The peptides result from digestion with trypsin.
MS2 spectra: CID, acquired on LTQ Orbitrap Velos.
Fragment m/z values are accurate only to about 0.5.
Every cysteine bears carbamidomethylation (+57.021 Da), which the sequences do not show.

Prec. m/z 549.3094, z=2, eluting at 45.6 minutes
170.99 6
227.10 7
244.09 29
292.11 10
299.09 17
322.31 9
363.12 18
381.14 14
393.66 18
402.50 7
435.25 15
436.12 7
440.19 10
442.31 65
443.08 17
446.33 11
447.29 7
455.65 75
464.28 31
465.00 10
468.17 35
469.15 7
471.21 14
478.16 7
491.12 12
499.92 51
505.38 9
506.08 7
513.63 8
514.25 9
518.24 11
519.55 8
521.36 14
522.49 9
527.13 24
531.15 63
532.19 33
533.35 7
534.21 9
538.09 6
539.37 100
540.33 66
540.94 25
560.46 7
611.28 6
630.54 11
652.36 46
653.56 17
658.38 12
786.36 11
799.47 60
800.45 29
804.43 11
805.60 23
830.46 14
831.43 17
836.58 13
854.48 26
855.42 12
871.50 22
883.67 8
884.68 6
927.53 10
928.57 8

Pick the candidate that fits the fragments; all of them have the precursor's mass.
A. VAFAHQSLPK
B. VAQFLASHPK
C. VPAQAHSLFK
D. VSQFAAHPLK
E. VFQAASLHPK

Answer: B, VAQFLASHPK.

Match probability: 99%
Explained peaks: 170.99 -> b2; 227.10 -> y2-NH3; 244.09 -> y2; 299.09 -> b3; 363.12 -> y3-H2O; 381.14 -> y3; 446.33 -> b4; 464.28 -> y8 2+; 468.17 -> y4; 469.15 -> y4 iso1; 499.92 -> y9 2+; 521.36 -> y5-H2O; 539.37 -> y5; 630.54 -> b6; 652.36 -> y6; 799.47 -> y7; 800.45 -> y7 iso1; 854.48 -> b8; 855.42 -> b8 iso1; 927.53 -> y8